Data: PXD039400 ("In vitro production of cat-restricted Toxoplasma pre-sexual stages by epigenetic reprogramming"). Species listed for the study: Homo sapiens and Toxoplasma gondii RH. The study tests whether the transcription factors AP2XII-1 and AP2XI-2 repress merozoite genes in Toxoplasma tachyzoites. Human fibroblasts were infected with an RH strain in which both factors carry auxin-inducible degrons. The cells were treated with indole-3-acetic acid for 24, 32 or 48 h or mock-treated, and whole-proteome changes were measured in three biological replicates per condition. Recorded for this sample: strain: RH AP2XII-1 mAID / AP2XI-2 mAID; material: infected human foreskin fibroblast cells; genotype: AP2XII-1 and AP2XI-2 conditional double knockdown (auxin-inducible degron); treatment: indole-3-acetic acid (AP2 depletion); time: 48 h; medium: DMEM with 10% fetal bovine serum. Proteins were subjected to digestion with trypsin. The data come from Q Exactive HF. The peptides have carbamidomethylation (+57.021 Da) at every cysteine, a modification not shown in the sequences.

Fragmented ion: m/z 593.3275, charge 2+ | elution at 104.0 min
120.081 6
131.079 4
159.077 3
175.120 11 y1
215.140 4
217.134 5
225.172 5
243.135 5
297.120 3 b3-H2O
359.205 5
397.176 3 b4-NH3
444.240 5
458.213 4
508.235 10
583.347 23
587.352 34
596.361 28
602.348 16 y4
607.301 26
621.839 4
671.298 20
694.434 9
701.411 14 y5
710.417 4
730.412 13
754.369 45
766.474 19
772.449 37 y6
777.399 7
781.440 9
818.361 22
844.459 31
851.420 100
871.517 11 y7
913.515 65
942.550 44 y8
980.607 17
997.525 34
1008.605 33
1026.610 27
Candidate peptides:
* QDAVAVIWQR, probable
Chemical formula: C53H84N16O15; Calculated mass: 1184.6302 Da; Mass error: +8.6 ppm; Intensity explained: 18%; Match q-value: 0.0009; Source protein: Putative MYND finger protein (BN1205_084710, B6KKY8); Position in protein: 778-787